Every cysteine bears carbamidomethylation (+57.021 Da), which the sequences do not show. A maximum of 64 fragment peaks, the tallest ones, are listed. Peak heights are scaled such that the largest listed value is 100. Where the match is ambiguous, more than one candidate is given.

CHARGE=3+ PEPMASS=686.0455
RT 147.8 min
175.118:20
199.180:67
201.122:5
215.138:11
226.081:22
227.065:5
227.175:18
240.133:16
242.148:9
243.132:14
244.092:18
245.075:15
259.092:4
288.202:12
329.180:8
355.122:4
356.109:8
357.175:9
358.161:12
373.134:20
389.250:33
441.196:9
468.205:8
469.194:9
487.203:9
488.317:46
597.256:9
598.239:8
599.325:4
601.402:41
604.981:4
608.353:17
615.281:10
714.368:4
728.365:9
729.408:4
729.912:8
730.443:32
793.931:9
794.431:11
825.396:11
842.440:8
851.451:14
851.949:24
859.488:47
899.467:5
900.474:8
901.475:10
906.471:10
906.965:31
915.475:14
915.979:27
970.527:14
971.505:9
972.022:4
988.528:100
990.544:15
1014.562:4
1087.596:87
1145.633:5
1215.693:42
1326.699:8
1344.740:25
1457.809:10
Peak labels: {"y1": 175.118, "y2": 288.202, "y3": 389.250, "y4": 488.317, "y5": 601.402, "y6": 730.443, "y7": 859.488, "y8": 988.528, "y9": 1087.596, "y10": 1215.693, "y10++": 608.353, "y11": 1344.740, "y12": 1457.809, "y12++": 729.408, "y13++": 793.931, "y14++": 851.451, "y15++": 915.475, "y16++": 972.022, "b2": 227.175, "b10++": 599.325, "b12++": 728.365, "y8-H2O": 970.527, "y8-NH3": 971.505, "y14-H2O++": 842.440, "y15-H2O++": 906.471, "y15-NH3++": 906.965, "a2": 199.180, "int. VT": 201.122, "int. TL": 215.138, "int. DE-H2O": 227.065, "int. LQ": 242.148, "int. EL": 243.132, "int. QD": 244.092, "int. DE": 245.075, "int. EE": 259.092, "int. QDE-H2O": 355.122, "int. LQD": 357.175, "int. DEL": 358.161, "int. QDE": 373.134, "int. DELE": 487.203, "y13++ iso1": 794.431, "y14++ iso1": 851.949, "y15++ iso1": 915.979}
Possible peptides:
- LLQDELEKVEEEIVTLR: 0.99
Chemical formula: C90H154N22O32
Matched intensity: 83%
Bonds covered: 16 of 16
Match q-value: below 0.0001
Protein match: Tumor protein D54 (MEDL_47213, A0A8S3TM87)
Taxon: Mytilus edulis

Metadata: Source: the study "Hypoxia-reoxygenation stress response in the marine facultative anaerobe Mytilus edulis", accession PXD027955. The sample was sourced from Mytilus edulis. Sample details: material: digestive gland mitochondria; extract: phosphoprotein enrichment; treatment: hypoxia-reoxygenation (10 min anoxia, 15 min reoxygenation). Protein cleavage by trypsin. For these measurements the instrument was Q Exactive.